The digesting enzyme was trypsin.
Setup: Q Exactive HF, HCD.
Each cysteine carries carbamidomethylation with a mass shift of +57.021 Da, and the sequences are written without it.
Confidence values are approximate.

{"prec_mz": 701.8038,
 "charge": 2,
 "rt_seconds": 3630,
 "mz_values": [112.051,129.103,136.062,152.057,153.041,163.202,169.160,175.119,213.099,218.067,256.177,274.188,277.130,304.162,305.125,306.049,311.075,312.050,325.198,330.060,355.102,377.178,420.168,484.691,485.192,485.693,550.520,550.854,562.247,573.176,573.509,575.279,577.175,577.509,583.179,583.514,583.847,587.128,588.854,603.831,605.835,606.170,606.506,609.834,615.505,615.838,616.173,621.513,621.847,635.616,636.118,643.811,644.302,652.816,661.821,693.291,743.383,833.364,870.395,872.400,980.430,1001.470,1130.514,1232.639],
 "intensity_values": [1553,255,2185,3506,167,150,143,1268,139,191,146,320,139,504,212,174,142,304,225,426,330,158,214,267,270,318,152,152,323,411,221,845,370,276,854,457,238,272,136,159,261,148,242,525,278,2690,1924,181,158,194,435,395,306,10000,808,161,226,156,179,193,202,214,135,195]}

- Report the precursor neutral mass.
  It is 1401.593 Da, since (m/z − 1.00728) × 2 gives that value.

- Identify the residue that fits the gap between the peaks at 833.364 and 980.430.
  For a gap of 147.066, the match is phenylalanine (F), with residue mass 147.068.

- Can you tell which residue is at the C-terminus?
  R = arginine.

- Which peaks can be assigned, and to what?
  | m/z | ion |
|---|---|
| 175.119 | y1+ |
| 304.162 | y2+ |
| 562.247 | y4+ |
| 833.364 | y7+ |
| 980.430 | y8+ |
| 256.177 | b2+ |
| 325.198 | b3-H3PO4+ |
| 743.383 | b7-H3PO4+ |
| 1001.470 | b9-H3PO4+ |
| 1130.514 | b10-H3PO4+ |
| 652.816 | precursor-H3PO4++ |
| 693.291 | precursor-NH3++ |

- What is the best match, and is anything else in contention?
  RVS(+79.97)FGVDEEER
P(correct): 0.99

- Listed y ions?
  y1, y2, y4, y7 and y8.

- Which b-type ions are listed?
  b2.

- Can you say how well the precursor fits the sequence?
  +0.3 ppm, based on a calculated m/z of 701.8036.

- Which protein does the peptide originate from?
  MICOS complex subunit MIC25 (CHCHD6, Q9BRQ6), residues 11 to 21.